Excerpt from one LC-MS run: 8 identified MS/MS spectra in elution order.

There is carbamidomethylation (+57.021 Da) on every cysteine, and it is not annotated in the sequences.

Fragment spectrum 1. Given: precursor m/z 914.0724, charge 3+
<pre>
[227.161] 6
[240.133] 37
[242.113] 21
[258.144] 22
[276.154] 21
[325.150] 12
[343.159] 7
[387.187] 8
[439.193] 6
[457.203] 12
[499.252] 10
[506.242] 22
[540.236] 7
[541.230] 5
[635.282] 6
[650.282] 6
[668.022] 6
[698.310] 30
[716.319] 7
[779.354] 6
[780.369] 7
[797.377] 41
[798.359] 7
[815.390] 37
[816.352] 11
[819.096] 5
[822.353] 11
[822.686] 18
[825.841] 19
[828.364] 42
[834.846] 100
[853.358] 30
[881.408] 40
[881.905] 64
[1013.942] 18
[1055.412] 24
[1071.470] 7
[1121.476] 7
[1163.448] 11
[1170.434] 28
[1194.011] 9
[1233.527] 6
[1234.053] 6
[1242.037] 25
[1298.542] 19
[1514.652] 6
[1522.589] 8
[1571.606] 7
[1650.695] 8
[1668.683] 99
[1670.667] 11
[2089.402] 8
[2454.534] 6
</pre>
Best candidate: ASVPGSTNTGTVPGSEKDSDSMETEEK - 0.90
Formula: C109H178N30O50S
Precursor error: -2.7 ppm
Intensity explained: 68%
Bond coverage: 12 of 26
Order not fixed by the main ion series: A1-V3, P4-S6, T7-N8, G10-V12, P13-E16, S19-D20, S21-M22, T24-E25, E26-K27
Marked peaks: 276.154 y2+ +EK, 506.242 y4+ +TE, 635.282 y5+ +E, 853.358 y7+ +SM, 1055.412 y9+ +SD, 1170.434 y10+ +D, 1298.542 y11+ +K, 1668.683 y15+, 834.846 y15++, 1013.942 y19++, 1121.476 y21++ +TN, 1242.037 y24++ +PGS, 828.364 y24+++, 258.144 b3+ +ASV, 499.252 b6+ +PGS, 815.390 b9+ +TNT, 387.187 y3-H2O+, 1650.695 y15-H2O+, 825.841 y15-H2O++, 1233.527 y24-NH3++, 240.133 b3-H2O+, 797.377 b9-H2O+, 798.359 b9-NH3+, 242.113 int PGS, 343.159 int PGST, 457.203 int PGSTN

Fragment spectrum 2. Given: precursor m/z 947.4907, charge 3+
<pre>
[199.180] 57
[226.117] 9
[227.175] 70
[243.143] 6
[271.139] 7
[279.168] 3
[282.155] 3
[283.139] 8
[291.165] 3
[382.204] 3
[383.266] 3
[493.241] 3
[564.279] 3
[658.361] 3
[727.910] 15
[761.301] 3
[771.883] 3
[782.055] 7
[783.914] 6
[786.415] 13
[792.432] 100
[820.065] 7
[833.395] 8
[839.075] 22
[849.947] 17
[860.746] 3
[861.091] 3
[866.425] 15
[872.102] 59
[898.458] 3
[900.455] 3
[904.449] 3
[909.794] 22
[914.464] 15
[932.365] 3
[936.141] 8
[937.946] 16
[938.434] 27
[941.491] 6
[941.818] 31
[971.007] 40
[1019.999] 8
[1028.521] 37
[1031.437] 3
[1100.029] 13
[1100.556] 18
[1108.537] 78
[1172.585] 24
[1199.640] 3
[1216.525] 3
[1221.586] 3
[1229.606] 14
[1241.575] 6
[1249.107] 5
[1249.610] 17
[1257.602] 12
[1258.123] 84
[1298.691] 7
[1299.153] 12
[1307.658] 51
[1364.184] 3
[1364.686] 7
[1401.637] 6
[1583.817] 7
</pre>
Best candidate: ILVGNKCDLEDERVVGKEQGQNLAR - 0.99
Formula: C118H202N38O41S
Precursor error: -3.8 ppm
Intensity explained: 82%
Bond coverage: 16 of 24
Order not fixed by the main ion series: V15-E18, G20-R25
Marked peaks: 658.361 y6+, 786.415 y7+ +Q, 1199.640 y11+, 727.910 y13++ +RV, 792.432 y14++ +E, 849.947 y15++ +D, 914.464 y16++ +E, 971.007 y17++ +L, 1028.521 y18++ +D, 1108.537 y19++ +C, 1172.585 y20++ +K, 1229.606 y21++ +N, 1258.123 y22++ +G, 839.075 y22+++, 1307.658 y23++ +V, 872.102 y23+++, 1364.184 y24++ +L, 909.794 y24+++, 227.175 b2+ +IL, 383.266 b4+ +VG, 900.455 b8+, 1257.602 b11+ +LED, 771.883 b13++ +ER, 783.914 y14-NH3++, 1019.999 y18-NH3++, 1100.029 y19-NH3++, 1249.107 y22-H2O++, 1249.610 y22-NH3++, 1299.153 y23-NH3++, 199.180 a2+, 941.491 prec-H2O+++, 941.818 prec-NH3+++, 243.143 int NK, 271.139 int VGN, 1364.686 y24++ 13C

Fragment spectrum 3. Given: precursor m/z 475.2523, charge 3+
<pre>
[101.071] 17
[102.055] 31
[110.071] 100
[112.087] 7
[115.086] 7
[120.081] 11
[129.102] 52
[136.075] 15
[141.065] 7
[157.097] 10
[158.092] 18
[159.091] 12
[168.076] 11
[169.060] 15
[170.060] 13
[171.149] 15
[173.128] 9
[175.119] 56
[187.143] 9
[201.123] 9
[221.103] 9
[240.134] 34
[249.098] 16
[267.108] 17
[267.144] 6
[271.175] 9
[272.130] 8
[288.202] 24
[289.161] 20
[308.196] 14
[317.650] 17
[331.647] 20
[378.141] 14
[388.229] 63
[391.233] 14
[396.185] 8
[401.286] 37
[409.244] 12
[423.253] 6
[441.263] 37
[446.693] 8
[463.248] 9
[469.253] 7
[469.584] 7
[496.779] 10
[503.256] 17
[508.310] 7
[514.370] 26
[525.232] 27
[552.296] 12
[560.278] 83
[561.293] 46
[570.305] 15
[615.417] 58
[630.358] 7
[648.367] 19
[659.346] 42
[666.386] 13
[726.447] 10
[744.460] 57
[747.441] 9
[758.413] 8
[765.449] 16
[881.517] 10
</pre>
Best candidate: QGVEEHETLLLR - 0.90
Formula: C61H102N18O21
Precursor error: -8.2 ppm
Intensity explained: 54%
Bond coverage: 8 of 11
Order not fixed by the main ion series: Q1-V3
Marked peaks: 175.119 y1+ +R, 288.202 y2+ +L, 401.286 y3+ +L, 514.370 y4+ +L, 615.417 y5+ +T, 744.460 y6+ +E, 881.517 y7+ +H, 441.263 y7++, 570.305 y9++ +EE, 271.175 y2-NH3+, 726.447 y6-H2O+, 496.779 y8-H2O++, 168.076 b2-H2O+, 169.060 b2-NH3+, 267.144 b3-H2O+, 396.185 b4-H2O+, 525.232 b5-H2O+, 331.647 b6-H2O++, 446.693 b8-H2O++, 101.071 a1+, 158.092 a2+, 469.253 prec-H2O+++, 469.584 prec-NH3+++, 129.102 int GV-CO, 157.097 int GV, 249.098 int EH-H2O, 267.108 int EH, 102.055 imm. E, 110.071 imm. H, 112.087 imm. R-NH3

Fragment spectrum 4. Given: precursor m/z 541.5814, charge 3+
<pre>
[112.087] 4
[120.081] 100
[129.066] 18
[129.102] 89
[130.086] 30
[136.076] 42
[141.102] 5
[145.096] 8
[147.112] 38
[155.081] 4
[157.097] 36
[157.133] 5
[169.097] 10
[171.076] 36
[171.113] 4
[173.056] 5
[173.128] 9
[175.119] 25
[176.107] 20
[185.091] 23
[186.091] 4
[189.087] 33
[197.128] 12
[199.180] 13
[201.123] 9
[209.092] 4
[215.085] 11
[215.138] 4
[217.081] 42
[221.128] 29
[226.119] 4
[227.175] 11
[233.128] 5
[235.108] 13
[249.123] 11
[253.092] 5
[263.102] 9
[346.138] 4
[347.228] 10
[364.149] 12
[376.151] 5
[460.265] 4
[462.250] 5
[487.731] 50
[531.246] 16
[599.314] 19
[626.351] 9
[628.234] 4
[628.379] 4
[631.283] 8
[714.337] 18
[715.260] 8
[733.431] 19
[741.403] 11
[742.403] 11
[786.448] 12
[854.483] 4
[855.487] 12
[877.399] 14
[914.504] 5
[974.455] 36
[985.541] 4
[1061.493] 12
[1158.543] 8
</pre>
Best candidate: TDFTPSPYDHDSLK - 0.99
Formula: C72H103N17O26
Precursor error: -2.2 ppm
Intensity explained: 69%
Bond coverage: 11 of 13
Order not fixed by the main ion series: T1-D2, S12-L13
Marked peaks: 147.112 y1+ +K, 347.228 y3+ +SL, 462.250 y4+ +D, 599.314 y5+ +H, 714.337 y6+ +D, 877.399 y7+ +Y, 974.455 y8+ +P, 487.731 y8++, 1061.493 y9+ +S, 531.246 y9++, 1158.543 y10+ +P, 217.081 b2+ +TD, 364.149 b3+ +F, 129.102 y1-H2O+, 130.086 y1-NH3+, 346.138 b3-H2O+, 189.087 a2+, 157.097 int PS-CO, 173.128 int SL-CO, 185.091 int PS, 201.123 int SL, 221.128 int FT-CO, 235.108 int DF-CO, 249.123 int FT, 253.092 int DH, 263.102 int DF, 376.151 int PYD, 628.234 int PYDHD, 120.081 imm. F, 136.076 imm. Y

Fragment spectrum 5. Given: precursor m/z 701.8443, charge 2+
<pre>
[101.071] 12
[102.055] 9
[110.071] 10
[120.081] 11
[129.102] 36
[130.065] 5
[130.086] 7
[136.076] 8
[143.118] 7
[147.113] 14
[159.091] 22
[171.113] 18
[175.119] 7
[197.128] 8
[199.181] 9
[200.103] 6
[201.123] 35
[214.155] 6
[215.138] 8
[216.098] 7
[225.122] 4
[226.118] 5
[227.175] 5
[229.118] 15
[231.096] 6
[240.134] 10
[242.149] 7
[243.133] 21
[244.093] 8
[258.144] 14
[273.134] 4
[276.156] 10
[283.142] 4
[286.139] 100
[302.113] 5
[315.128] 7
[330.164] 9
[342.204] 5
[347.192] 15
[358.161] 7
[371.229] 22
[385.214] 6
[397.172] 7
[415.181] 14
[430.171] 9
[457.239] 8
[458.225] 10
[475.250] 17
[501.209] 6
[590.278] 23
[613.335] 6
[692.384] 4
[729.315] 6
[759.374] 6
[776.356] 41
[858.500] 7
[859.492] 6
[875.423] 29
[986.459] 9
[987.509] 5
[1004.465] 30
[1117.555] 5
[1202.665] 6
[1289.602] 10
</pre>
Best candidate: LGDIEVWDQAEK - 0.99
Formula: C62H95N15O22
Precursor error: -2.5 ppm
Intensity explained: 77%
Bond coverage: 11 of 11
Order not fixed by the main ion series: none
Marked peaks: 147.113 y1+ +K, 276.156 y2+ +E, 347.192 y3+ +A, 475.250 y4+ +Q, 590.278 y5+ +D, 776.356 y6+ +W, 875.423 y7+ +V, 1004.465 y8+ +E, 1117.555 y9+ +I, 1289.602 y11+ +GD, 171.113 b2+ +LG, 286.139 b3+ +D, 129.102 y1-H2O+, 130.086 y1-NH3+, 330.164 y3-NH3+, 457.239 y4-H2O+, 458.225 y4-NH3+, 986.459 y8-H2O+, 143.118 a2+, 258.144 a3+, 200.103 int QA, 201.123 int DI-CO, 215.138 int IE-CO, 216.098 int DQ-CO, 225.122 int IE-H2O, 229.118 int DI, 243.133 int IE, 244.093 int DQ, 302.113 int WD, 315.128 int DQA, 342.204 int IEV, 358.161 int DIE, 415.181 int GDIE, 430.171 int WDQ, 501.209 int WDQA, 101.071 imm. Q, 102.055 imm. E, 159.091 imm. W

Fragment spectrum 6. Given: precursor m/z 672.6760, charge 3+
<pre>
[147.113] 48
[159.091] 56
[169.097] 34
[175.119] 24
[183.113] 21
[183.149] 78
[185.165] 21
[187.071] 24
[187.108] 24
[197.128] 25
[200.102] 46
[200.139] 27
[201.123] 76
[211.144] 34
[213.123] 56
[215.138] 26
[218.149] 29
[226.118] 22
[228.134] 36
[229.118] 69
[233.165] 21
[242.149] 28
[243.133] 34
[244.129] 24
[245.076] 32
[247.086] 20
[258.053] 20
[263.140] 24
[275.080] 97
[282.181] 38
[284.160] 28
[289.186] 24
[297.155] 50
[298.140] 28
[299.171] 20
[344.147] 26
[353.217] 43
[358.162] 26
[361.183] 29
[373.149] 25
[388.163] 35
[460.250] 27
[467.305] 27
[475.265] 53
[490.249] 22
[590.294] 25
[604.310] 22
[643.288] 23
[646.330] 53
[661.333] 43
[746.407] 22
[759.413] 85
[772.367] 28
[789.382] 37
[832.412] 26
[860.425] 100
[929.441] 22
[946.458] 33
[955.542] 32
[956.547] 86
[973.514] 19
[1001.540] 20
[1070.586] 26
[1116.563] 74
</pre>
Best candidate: VDKNFIN[Deamidated]NPLAQADWAAK - 0.90; or VDKNFINN[Deamidated]PLAQADWAAK - 0.05
Formula: C91H138N24O28
Precursor error: -2.5 ppm
Intensity explained: 32%
Bond coverage: 12 of 17
Order not fixed by the main ion series: V1-F5, I6-N7
Marked peaks (first sequence): 147.113 y1+ +K, 218.149 y2+ +A, 289.186 y3+ +A, 475.265 y4+ +W, 590.294 y5+ +D, 661.333 y6+ +A, 789.382 y7+ +Q, 860.425 y8+ +A, 973.514 y9+ +L, 604.310 b5+, 832.412 b7+ +IN[Deamidated], 946.458 b8+ +N, 200.139 y2-H2O+, 201.123 y2-NH3+, 772.367 y7-NH3+, 929.441 b8-NH3+, 187.108 a2+, 282.181 int PLA, 373.149 int ADW, 159.091 imm. W

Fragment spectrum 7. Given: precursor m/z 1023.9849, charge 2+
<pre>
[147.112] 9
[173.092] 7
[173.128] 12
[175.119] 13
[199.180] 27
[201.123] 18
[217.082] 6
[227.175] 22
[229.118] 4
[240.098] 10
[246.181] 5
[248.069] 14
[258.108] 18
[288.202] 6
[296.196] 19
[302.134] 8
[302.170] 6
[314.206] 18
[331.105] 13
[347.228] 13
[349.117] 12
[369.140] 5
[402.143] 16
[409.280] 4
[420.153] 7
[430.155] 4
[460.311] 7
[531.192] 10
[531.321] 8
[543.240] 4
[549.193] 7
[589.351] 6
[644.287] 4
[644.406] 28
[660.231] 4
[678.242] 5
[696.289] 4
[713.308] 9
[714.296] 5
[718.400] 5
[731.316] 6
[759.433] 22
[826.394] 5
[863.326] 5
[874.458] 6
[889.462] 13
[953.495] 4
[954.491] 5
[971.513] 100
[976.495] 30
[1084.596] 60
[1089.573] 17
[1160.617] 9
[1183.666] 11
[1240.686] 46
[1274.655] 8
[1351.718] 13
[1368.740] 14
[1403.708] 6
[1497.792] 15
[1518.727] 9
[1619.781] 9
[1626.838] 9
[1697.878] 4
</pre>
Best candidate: SCTAEEQGVLPDDLSGVIR via the M+1 peak - 0.90
Formula: C84H140N24O33S
Intensity explained: 64%
Bond coverage: 15 of 18
Order not fixed by the main ion series: S1-C2, S15-V17
Marked peaks: 175.119 y1+ +R, 288.202 y2+ +I, 531.321 y5+ +SGV, 644.406 y6+ +L, 759.433 y7+ +D, 874.458 y8+ +D, 971.513 y9+ +P, 1084.596 y10+ +L, 1183.666 y11+ +V, 1240.686 y12+ +G, 1368.740 y13+ +Q, 1497.792 y14+ +E, 1626.838 y15+ +E, 1697.878 y16+ +A, 248.069 b2+ +SC, 349.117 b3+ +T, 420.153 b4+ +A, 549.193 b5+ +E, 678.242 b6+ +E, 863.326 b8+ +QG, 953.495 y9-H2O+, 954.491 y9-NH3+, 1351.718 y13-NH3+, 331.105 b3-H2O+, 402.143 b4-H2O+, 531.192 b5-H2O+, 660.231 b6-H2O+, 173.092 int TA, 173.128 int LS-CO, 201.123 int LS, 229.118 int DL, 240.098 int EQ-H2O, 258.108 int EQ, 302.134 int TAE

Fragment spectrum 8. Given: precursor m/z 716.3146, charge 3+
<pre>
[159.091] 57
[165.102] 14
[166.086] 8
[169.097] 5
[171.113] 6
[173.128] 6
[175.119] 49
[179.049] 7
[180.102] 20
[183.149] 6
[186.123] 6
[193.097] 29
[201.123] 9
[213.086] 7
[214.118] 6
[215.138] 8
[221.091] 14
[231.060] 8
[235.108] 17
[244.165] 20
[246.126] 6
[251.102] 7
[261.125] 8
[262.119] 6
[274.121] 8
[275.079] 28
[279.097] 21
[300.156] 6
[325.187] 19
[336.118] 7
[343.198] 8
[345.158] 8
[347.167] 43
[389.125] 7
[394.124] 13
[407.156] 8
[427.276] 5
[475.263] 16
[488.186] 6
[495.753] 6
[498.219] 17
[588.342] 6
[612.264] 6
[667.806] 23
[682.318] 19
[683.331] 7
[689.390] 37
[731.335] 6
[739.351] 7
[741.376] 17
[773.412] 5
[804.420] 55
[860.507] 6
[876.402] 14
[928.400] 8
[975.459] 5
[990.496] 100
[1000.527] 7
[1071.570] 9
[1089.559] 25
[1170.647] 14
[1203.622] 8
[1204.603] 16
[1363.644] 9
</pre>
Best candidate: AGYDDFNCNVWDTLKGDR via the M+1 peak - 0.90
Formula: C92H132N26O32S
Intensity explained: 64%
Bond coverage: 12 of 17
Order not fixed by the main ion series: A1-D4, D5-F6, G16-D17
Marked peaks: 175.119 y1+ +R, 347.167 y3+ +GD, 475.263 y4+ +K, 588.342 y5+ +L, 689.390 y6+ +T, 804.420 y7+ +D, 990.496 y8+ +W, 495.753 y8++, 1089.559 y9+ +V, 1203.622 y10+ +N, 1363.644 y11+ +C, 682.318 y11++, 739.351 y12++ +N, 407.156 b4+, 1071.570 y9-H2O+, 274.121 b3-H2O+, 186.123 int KG, 193.097 int GY-CO, 214.118 int NV, 215.138 int TL, 221.091 int GY, 231.060 int DD, 251.102 int YD-CO, 262.119 int FN, 275.079 int NC, 279.097 int YD, 336.118 int GYD, 389.125 int NCN, 394.124 int YDD, 159.091 imm. W

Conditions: This sample is of Homo sapiens origin. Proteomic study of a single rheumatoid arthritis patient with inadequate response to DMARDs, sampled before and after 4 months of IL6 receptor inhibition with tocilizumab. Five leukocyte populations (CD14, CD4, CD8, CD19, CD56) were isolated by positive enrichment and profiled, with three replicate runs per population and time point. Conditions of this sample: clinical group: rheumatoid arthritis; material: CD14+ monocytes; treatment: tocilizumab; time: 4 months; method: LC-MS/MS Q Exactive. Fragment ions were generated by HCD.